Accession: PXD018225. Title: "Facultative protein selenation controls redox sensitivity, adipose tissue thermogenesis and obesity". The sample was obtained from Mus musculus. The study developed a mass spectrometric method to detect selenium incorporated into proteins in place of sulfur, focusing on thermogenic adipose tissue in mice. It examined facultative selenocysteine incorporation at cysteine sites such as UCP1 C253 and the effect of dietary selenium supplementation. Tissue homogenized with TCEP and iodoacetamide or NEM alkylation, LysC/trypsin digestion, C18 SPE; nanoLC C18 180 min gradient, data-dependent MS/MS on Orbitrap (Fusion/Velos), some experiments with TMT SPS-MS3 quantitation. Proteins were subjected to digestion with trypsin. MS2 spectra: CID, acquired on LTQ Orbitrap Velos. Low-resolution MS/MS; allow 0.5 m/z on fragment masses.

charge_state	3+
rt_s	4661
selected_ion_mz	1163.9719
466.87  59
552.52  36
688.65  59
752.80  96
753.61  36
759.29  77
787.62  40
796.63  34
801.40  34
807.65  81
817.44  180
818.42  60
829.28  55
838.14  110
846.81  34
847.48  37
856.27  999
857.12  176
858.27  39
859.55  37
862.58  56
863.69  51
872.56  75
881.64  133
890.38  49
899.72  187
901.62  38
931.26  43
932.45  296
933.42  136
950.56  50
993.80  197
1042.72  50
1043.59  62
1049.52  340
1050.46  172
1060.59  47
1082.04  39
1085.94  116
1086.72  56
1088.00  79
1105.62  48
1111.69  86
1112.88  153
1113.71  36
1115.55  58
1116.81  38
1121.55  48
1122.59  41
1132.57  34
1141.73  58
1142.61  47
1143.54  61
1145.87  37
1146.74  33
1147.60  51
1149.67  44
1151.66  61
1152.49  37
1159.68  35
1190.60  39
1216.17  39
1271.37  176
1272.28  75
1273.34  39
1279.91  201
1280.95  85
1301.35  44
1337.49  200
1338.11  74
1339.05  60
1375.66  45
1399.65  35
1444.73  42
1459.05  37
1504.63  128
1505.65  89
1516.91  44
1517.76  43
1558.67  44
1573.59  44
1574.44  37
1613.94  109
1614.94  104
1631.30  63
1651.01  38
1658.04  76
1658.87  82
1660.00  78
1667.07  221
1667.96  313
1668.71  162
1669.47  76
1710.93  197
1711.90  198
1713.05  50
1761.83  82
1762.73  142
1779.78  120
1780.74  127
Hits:
1) (tmt)-DK(tmt)DDQEWESTSPPK(tmt)PTVFISGVIAR [almost certain, 99%]
Chemical formula: C148[13C]12H252N35[15N]3O48 | Share of listed intensity explained: 49% | Protein: Death-associated protein 1 (Dap, Q91XC8) | Protein positions: 41-65 | Measured neutral mass: 3488.894 Da | Residues whose order the peaks leave open: K2-D3, E6-W7, S9-T10, P15-V17, F18-I19, S20-R25
Labelled peaks:
862.58: y8
1159.68: y11
1516.91: y12
1613.94: y13
807.65: y13++
1710.93: y14
856.27: y14++
899.72: y15++
993.80: y17++
1279.91: y21++
1337.49: y22++
1049.52: y24+++
817.44: b3
932.45: b4
1060.59: b5
1375.66: b7
1504.63: b8
752.80: b8++
1779.78: b11
1444.73: b19++
1761.83: b11-H2O
1762.73: b11-NH3
818.42: b3 isotope
933.42: b4 isotope
1505.65: b8 isotope
1517.76: y12 isotope
1614.94: y13 isotope
1711.90: y14 isotope
1780.74: b11 isotope